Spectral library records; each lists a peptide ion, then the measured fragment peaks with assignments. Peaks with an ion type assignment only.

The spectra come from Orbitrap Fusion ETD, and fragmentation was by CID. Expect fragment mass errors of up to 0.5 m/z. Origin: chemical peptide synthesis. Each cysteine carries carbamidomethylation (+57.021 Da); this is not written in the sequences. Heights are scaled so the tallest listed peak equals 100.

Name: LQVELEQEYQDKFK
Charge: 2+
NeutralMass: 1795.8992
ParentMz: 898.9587
MZ: [294.3,422.3,470.4,537.3,566.3,583.4,664.5,665.3,712.5,728.8,778.6,828.5,829.4,840.4,842.7,890.2,957.5,958.5,969.5,1067.5,1068.5,1069.5,1085.5,1086.5,1132.5,1196.6,1214.5,1215.5,1260.5,1327.6,1328.6,1375.6,1376.6,1456.6,1457.7,1503.7,1555.7,1556.7,1650.8,1651.7]
RelativeIntensity: [9,21,9,15,12,9,13,17,13,11,100,39,14,9,14,45,27,14,17,9,26,14,36,21,10,12,57,36,9,41,31,26,18,25,20,9,30,27,10,10]
label: ["y2","y3","b4 or y7-18^2+","y4","b5-17","b5","y10^2+","y5","b6","y11^2+","y12^2+","y6","y6 isotope","b7","y13^2+","precursor-18^2+","y7","y7 isotope","b8","y8-18","y8-17","y8-17 isotope","y8","y8 isotope","b9","y9-18","y9","y9 isotope","b10","y10","y10 isotope","b11","b11 isotope","y11","y11 isotope","b12","y12","y12 isotope","b13","b13 isotope"]
Estimated probability: 0.99

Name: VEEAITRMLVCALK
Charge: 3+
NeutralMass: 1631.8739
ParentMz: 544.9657
MZ: [201.1,229.1,400.3,465.7,522.5,590.3,591.4,602.8,638.3,703.1,767.6,834.5,835.5]
RelativeIntensity: [5,9,3,2,3,4,2,5,8,100,21,3,1]
label: ["a2","b2","b7^2+","b8^2+","b9^2+","y5","y5 isotope","y10^2+","y11^2+","y12^2+","y13^2+","y7","y7 isotope"]
Estimated probability: 0.99

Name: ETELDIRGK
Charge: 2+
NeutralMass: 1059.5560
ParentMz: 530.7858
MZ: [342.1,406.9,415.8,455.2,466.5,473.4,474.4,522.0,830.5,831.6]
RelativeIntensity: [3,2,3,2,4,9,2,100,3,1]
label: ["b3-18","y7-18^2+","y7^2+","b4-18","y8^2+","y4","y4 isotope","precursor-18^2+","y7","y7 isotope"]
Estimated probability: 0.99

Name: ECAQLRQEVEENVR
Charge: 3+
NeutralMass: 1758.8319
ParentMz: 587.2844
MZ: [272.1,343.1,471.2,502.1,517.3,549.0,558.1,636.5,646.4,647.4,700.6,736.1,740.4,745.4,746.4,874.4]
RelativeIntensity: [21,28,55,15,32,41,15,90,100,28,39,54,15,43,18,11]
label: ["b2-18","b3-18","b4-18","y8^2+","y4","b9-18^2+","b9^2+","y10^2+","y5","y5 isotope","y11^2+","y12^2+","b6-18","y6","y6 isotope","y7"]
Estimated probability: 0.99